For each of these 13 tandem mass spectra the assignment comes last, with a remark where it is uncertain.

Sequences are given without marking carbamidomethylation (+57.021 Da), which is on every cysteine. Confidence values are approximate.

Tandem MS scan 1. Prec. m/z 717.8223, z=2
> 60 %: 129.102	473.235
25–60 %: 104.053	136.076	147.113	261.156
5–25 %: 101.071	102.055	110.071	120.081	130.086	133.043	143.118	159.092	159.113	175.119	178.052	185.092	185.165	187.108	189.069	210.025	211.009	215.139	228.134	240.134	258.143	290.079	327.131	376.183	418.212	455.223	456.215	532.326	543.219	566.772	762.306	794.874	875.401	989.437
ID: MGSGLNLCEPN(+0.98)NK
Estimated confidence: moderate, 80%
Other possibilities: MGSGLNLCEPNN(+0.98)K - very low, 15%
These differ only in where the modification sits.
Measured neutral mass: 1433.630 Da
Peak annotations for the leading candidate:
mz,ion
129.102,y(1)-H2O
473.235,y(4)
261.156,y(2)
147.113,y(1)
104.053,M immonium
133.043,C(cam) immonium
455.223,y(4)-H2O
762.306,y(6)
989.437,y(8)
102.055,E immonium
130.086,y(1)-NH3
189.069,b(2)
376.183,y(3)
240.134,int. SGL-H2O
327.131,int. PN(+0.98)N
258.143,int. SGL
543.219,b(6)-NH3

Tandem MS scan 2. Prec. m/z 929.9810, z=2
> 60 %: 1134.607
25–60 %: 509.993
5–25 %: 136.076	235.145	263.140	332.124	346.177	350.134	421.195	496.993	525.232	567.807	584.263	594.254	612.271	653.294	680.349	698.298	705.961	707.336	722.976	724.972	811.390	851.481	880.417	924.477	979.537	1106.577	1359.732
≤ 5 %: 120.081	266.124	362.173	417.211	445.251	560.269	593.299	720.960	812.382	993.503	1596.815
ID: YVFDSIPLLINYHQH
Estimated confidence: very high, 99%
Other possibilities: nothing close
Theoretical neutral mass: 1857.9414 Da
Error: +3.3 ppm
Measured neutral mass: 1857.947 Da
Residues the ladder does not order: Y1-V2, F3-D4, P7-L8, H13-H15
Peak annotations:
mz,ion
1134.607,y(9)
235.145,a(2)
263.140,b(2)
136.076,Y immonium
698.298,y(5)
594.254,b(5)-H2O
924.477,y(7)
811.390,y(6)
421.195,y(3)
612.271,b(5)
332.124,int. FDS-H2O
350.134,int. FDS
567.807,y(9) 2+
584.263,y(4)
525.232,b(4)
707.336,b(6)-H2O
120.081,F immonium
266.124,y(2)-H2O
1596.815,y(13)
362.173,int. VFD

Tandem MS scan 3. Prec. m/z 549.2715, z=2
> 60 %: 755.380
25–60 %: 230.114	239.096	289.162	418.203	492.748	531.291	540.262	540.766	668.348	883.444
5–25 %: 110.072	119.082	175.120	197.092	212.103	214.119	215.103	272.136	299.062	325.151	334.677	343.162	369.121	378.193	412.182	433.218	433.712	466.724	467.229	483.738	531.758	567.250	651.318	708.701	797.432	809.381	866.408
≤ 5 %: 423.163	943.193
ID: (+42.01)-ATQSHLENR
Estimated confidence: very high, 99%
Other possibilities: nothing close
Theoretical neutral mass: 1096.5261 Da
Error: +2.1 ppm
Measured neutral mass: 1096.528 Da
Residues the ladder does not order: none
Peak annotations:
mz,ion
755.380,y(6)
668.348,y(5)
531.291,y(4)
289.162,y(2)
492.748,y(8) 2+
883.444,y(7)
418.203,y(3)
540.766,precursor-H2O 2+ isotope
540.262,precursor-H2O 2+
230.114,int. TQ
378.193,y(6) 2+
433.712,y(7)-NH3 2+
325.151,b(3)-H2O
175.120,y(1)
334.677,y(5) 2+
567.250,b(5)
197.092,b(2)-H2O
110.072,H immonium
215.103,b(2)
433.218,y(7)-H2O 2+
272.136,y(2)-NH3
483.738,y(8)-H2O 2+
866.408,y(7)-NH3
212.103,int. TQ-H2O
412.182,b(4)-H2O
809.381,b(7)
651.318,y(5)-NH3
343.162,b(3)

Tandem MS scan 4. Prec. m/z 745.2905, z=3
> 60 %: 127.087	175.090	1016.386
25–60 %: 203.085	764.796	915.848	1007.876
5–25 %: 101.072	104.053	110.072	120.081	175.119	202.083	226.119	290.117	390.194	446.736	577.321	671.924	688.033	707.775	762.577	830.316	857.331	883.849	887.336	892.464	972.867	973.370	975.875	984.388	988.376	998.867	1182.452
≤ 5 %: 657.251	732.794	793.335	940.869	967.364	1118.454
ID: AMSNGNMNTMGHMMEM(+15.99)MGSR
Estimated confidence: low, 45%
Other possibilities: AMSNGNMNTMGHMMEMM(+15.99)GSR - very low, 30%; AMSNGNMNTMGHMM(+15.99)EMMGSR - very low, 20%
These differ only in where the modification sits.
Measured neutral mass: 2232.850 Da
Peak annotations for the leading candidate:
mz,ion
175.090,a(2)
1016.386,y(18) 2+
203.085,b(2)
915.848,y(16) 2+
1007.876,y(18)-NH3 2+
764.796,y(13) 2+
110.072,H immonium
830.316,y(14) 2+
984.388,y(18)-CH4SO 2+
988.376,y(8)
104.053,M immonium
857.331,y(7)
973.370,y(17) 2+ isotope
1182.452,y(10)
707.775,y(12) 2+
202.083,int. SN
972.867,y(17) 2+
887.336,y(15) 2+
290.117,b(3)
883.849,y(16)-CH4SO 2+
175.119,y(1)
657.251,y(11) 2+
940.869,y(17)-CH4SO 2+
793.335,y(7)-CH4SO
1118.454,y(10)-CH4SO
732.794,y(13)-CH4SO 2+

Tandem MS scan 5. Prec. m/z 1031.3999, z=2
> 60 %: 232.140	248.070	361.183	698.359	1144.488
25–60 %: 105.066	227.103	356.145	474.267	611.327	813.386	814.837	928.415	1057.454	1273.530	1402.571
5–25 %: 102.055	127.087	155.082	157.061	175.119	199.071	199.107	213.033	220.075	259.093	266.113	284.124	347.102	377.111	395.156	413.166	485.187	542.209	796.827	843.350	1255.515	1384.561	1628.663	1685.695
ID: SCEGPEEESEDDSHLEGR
Estimated confidence: very high, 99%
Other possibilities: nothing close
Theoretical neutral mass: 2060.7865 Da
Error: -0.6 ppm
Measured neutral mass: 2060.785 Da
Residues the ladder does not order: S1-C2, P5-E6
Peak annotations:
mz,ion
1144.488,y(10)
698.359,y(6)
232.140,y(2)
361.183,y(3)
248.070,b(2)
1273.530,y(11)
813.386,y(7)
474.267,y(4)
928.415,y(8)
227.103,int. PE
1057.454,y(9)
356.145,int. PEE
611.327,y(5)
1402.571,y(12)
814.837,y(14) 2+
284.124,int. EGP
413.166,int. EGPE
1628.663,y(14)
175.119,y(1)
220.075,a(2)
155.082,int. GP
843.350,y(15) 2+
1685.695,y(15)
347.102,int. CEG
377.111,b(3)
102.055,E immonium
199.107,int. PE-CO
266.113,int. EGP-H2O
485.187,int. PEEE
1255.515,y(11)-H2O
127.087,int. GP-CO
259.093,int. EE
1384.561,y(12)-H2O

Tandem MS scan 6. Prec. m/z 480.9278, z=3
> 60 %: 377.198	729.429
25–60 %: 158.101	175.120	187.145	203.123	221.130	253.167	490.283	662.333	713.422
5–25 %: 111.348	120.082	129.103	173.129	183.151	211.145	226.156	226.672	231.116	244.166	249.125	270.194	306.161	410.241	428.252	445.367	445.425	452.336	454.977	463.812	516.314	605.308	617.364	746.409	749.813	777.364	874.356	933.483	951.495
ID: LRPLPSDGDIAMR
Estimated confidence: very high, 99%
Other possibilities: nothing close
Theoretical neutral mass: 1439.7555 Da
Error: +4.2 ppm
Measured neutral mass: 1439.762 Da
Residues the ladder does not order: L1-R2, P3-S6
Peak annotations:
mz,ion
377.198,y(3)
490.283,y(4)
175.120,y(1)
253.167,b(2)-NH3
662.333,y(6)
270.194,b(2)
306.161,y(2)
933.483,b(9)-H2O
605.308,y(5)
951.495,b(9)
777.364,y(7)

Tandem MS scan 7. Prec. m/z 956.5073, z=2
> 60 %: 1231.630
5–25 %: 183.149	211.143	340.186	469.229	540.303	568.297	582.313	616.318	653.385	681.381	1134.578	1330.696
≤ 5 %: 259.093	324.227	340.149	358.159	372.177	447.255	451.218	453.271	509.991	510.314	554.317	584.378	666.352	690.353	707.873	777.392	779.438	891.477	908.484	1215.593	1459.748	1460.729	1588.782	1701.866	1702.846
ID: IPLEEVPPEEINYLTR
Estimated confidence: very high, 99%
Other possibilities: nothing close
Theoretical neutral mass: 1910.9989 Da
Error: +0.6 ppm
Measured neutral mass: 1911.000 Da
Residues the ladder does not order: I1-P2, P8-E9, N12-R16
Peak annotations:
mz,ion
1231.630,y(10)
568.297,int. PLEEV
469.229,int. PLEE
616.318,y(10) 2+
681.381,b(6)
582.313,b(5)
340.186,int. PLE
653.385,a(6)
211.143,b(2)
1134.578,y(9)
1330.696,y(11)
183.149,a(2)
1588.782,y(13)
1459.748,y(12)
358.159,int. EEV
779.438,y(6)
453.271,b(4)
908.484,y(7)
554.317,a(5)
1701.866,y(14)
372.177,int. LEE
259.093,int. EE
324.227,b(3)
666.352,y(5)
340.149,int. EEV-H2O

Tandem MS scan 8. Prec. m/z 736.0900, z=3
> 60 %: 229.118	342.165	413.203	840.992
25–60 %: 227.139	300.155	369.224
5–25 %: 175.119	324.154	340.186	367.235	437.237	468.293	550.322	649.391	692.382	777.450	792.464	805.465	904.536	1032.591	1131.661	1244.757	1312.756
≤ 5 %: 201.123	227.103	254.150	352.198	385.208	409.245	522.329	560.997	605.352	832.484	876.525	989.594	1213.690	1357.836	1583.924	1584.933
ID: (+42.01)-ALDALPPELLVQVLSHVPPR
Estimated confidence: very high, 99%
Other possibilities: nothing close
Theoretical neutral mass: 2205.2521 Da
Error: -1.8 ppm
Measured neutral mass: 2205.248 Da
Residues the ladder does not order: A1-L2, P7-E8
Peak annotations:
mz,ion
342.165,b(3)
229.118,int. LD
840.992,y(15) 2+
413.203,b(4)
369.224,y(3)
300.155,int. LDA
227.139,b(2)
1032.591,y(9)
692.382,y(6)
1131.661,y(10)
550.322,int. PPELL
437.237,int. LPPE
324.154,b(3)-H2O
468.293,y(4)
805.465,y(7)
904.536,y(8)
175.119,y(1)
649.391,int. PPELLV
1244.757,y(11)
340.186,int. PEL
792.464,y(14) 2+
385.208,a(4)
605.352,y(5)
201.123,int. LS
227.103,int. PE
1584.933,y(14) isotope
1357.836,y(12)
1583.924,y(14)
352.198,y(3)-NH3
832.484,y(15)-NH3 2+

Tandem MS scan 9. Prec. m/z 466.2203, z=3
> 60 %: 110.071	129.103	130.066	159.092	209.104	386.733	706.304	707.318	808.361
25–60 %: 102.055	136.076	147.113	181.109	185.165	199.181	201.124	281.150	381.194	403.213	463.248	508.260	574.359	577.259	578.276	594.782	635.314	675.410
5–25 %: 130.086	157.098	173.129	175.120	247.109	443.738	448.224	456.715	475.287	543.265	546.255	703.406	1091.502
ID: HAPPWTEDCRK
Estimated confidence: very high, 99%
Other possibilities: nothing close
Theoretical neutral mass: 1395.6354 Da
Error: +2.6 ppm
Measured neutral mass: 1395.639 Da
Residues the ladder does not order: H1-A2, C9-R10
Peak annotations:
mz,ion
129.103,y(1)-H2O
159.092,W immonium
110.071,H immonium
808.361,y(6)
209.104,b(2)
707.318,y(5)
147.113,y(1)
594.782,y(9) 2+
102.055,E immonium
181.109,a(2)
403.213,b(4)
381.194,int. PPW
578.276,y(4)
463.248,y(3)
130.086,y(1)-NH3
546.255,y(8) 2+
1091.502,y(8)

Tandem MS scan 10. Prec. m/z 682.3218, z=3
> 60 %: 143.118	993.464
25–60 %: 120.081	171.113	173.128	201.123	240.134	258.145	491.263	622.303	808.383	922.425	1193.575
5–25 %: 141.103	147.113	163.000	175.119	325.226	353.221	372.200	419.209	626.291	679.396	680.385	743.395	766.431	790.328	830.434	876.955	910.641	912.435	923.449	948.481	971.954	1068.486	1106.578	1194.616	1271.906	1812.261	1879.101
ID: (+43.01)-M(+15.99)DGYRGISLANWMCLAK
Estimated confidence: high, 90%
Other possibilities: nothing close
Theoretical neutral mass: 2043.9329 Da
Error: +5.2 ppm
Measured neutral mass: 2043.944 Da
Residues the ladder does not order: M1-I7, S8-L9, C14-A16
Peak annotations:
mz,ion
993.464,y(8)
922.425,y(7)
1193.575,y(10)
258.145,int. GIS
240.134,int. GIS-H2O
491.263,y(4)
622.303,y(5)
808.383,y(6)
201.123,y(2)-NH3
147.113,y(1)

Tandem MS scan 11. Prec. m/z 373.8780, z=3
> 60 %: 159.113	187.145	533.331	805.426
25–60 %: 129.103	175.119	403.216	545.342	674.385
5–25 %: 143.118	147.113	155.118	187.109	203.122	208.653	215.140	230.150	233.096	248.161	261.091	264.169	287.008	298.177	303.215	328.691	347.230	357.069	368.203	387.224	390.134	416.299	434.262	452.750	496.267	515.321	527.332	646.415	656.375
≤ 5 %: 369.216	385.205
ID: KSVMEELKR
Estimated confidence: very high, 99%
Other possibilities: nothing close
Theoretical neutral mass: 1118.6118 Da
Error: +0.3 ppm
Measured neutral mass: 1118.612 Da
Residues the ladder does not order: none
Peak annotations:
mz,ion
159.113,int. SV-CO
805.426,y(6)
674.385,y(5)
403.216,y(6) 2+
545.342,y(4)
175.119,y(1)
416.299,y(3)
187.109,int. SV
303.215,y(2)
208.653,y(3) 2+
496.267,y(8) 2+
264.169,y(4)-H2O 2+
368.203,precursor-NH3 3+
261.091,int. ME
298.177,b(3)-NH3
452.750,y(7) 2+
656.375,y(5)-H2O
527.332,y(4)-H2O
328.691,y(5)-H2O 2+
390.134,int. MEE
233.096,int. ME-CO

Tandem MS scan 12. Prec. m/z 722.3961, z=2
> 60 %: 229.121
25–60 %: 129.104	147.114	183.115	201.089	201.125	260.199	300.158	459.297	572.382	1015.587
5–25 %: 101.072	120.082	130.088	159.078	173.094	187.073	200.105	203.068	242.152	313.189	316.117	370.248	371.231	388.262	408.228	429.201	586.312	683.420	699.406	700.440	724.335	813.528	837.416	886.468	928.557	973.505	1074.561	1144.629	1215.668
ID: LDAESDLQLAQIK
Estimated confidence: high, 90%
Other possibilities: nothing close
Theoretical neutral mass: 1442.7617 Da
Error: +11.1 ppm
Measured neutral mass: 1442.778 Da
Residues the ladder does not order: L1-D2
Peak annotations:
mz,ion
229.121,b(2)
459.297,y(4)
1015.587,y(9)
201.125,a(2)
572.382,y(5)
147.114,y(1)
260.199,y(2)
300.158,b(3)
129.104,y(1)-H2O
201.089,int. AE
813.528,y(7)
928.557,y(8)
130.088,y(1)-NH3
700.440,y(6)
683.420,y(6)-NH3
370.248,y(3)-H2O
371.231,y(3)-NH3
313.189,int. QLA
388.262,y(3)
159.078,int. DA-CO
173.094,int. AE-CO
200.105,int. AQ
187.073,int. DA
203.068,int. SD
242.152,int. LQ
1215.668,y(11)
101.072,Q immonium
316.117,int. DAE
429.201,b(4)
1144.629,y(10)

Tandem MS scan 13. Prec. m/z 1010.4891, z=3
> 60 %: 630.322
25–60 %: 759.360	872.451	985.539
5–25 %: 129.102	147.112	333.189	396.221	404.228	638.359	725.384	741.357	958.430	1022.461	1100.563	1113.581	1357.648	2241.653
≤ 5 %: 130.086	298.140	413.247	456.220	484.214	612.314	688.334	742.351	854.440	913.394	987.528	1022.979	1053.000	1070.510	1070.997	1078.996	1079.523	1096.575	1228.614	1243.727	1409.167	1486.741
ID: KLGNPQSFLDQEEADDQQLLEPEAWK picked at isotope +1
Estimated confidence: high, 90%
Other possibilities: nothing close
Theoretical neutral mass: 3027.4462 Da
Measured neutral mass: 3028.445 Da (M+1 peak)
Residues the ladder does not order: K1-N4, P5-Q6, E13-Q17, P22-E23
Peak annotations:
mz,ion
630.322,y(5)
872.451,b(8)
985.539,b(9)
759.360,y(6)
333.189,y(2)
1100.563,b(10)
1022.461,b(18) 2+
404.228,y(3)
741.357,y(6)-H2O
1113.581,y(9)
396.221,b(4)-NH3
129.102,y(1)-H2O
725.384,b(7)
1357.648,b(12)
147.112,y(1)
958.430,b(17) 2+
638.359,b(6)
298.140,int. PEA
413.247,b(4)
1096.575,y(9)-NH3
484.214,int. PEAW
1078.996,b(19) 2+
612.314,y(5)-H2O
1228.614,b(11)
130.086,y(1)-NH3
854.440,b(8)-H2O

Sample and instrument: Sample: Homo sapiens. Fragmentation was carried out by HCD.